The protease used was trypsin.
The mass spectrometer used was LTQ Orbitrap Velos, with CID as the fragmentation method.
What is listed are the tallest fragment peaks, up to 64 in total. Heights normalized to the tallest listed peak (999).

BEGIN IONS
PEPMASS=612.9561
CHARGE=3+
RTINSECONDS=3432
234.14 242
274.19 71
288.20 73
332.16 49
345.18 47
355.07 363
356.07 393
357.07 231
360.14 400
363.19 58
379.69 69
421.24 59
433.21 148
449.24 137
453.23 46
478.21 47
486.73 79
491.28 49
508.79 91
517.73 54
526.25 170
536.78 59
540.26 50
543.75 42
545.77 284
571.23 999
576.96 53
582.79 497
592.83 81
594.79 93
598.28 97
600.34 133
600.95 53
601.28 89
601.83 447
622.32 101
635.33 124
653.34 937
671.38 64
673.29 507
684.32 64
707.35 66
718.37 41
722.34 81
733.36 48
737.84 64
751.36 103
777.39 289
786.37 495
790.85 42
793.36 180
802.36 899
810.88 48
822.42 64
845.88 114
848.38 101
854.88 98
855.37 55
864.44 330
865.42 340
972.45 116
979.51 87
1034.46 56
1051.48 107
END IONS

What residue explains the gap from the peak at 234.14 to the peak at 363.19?
Peak-to-peak difference 129.05; matches glutamate (E), residue mass 129.04.

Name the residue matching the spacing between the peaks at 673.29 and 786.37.
The spacing comes out at 113.08. That corresponds to leucine or isoleucine (L/I), residue mass 113.08.

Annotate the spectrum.
234.14: y2 | 363.19: y3 | 491.28: y4 | 622.32: y5 | 751.36: y6 | 865.42: y7 | 433.21: y7++ | 1051.48: y8 | 526.25: y8++ | 582.79: y9++ | 673.29: b6 | 786.37: b7 | 972.45: b8 | 486.73: b8++ | 543.75: b9++ | 737.84: b12++ | 802.36: b13++ | 845.88: b14++ | 345.18: y3-H2O | 848.38: y7-NH3 | 1034.46: y8-NH3 | 517.73: y8-NH3++ | 540.26: b5-H2O | 793.36: b13-H2O++

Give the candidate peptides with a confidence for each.
TREGNDLWNEMKESK - 0.99

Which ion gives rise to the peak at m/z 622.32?
Ion: y5. m/z: 622.32. Corresponds to the last 5 residues (MKESK), charge 1+.

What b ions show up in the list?
b6, b7, b8, b9, b12, b13 and b14.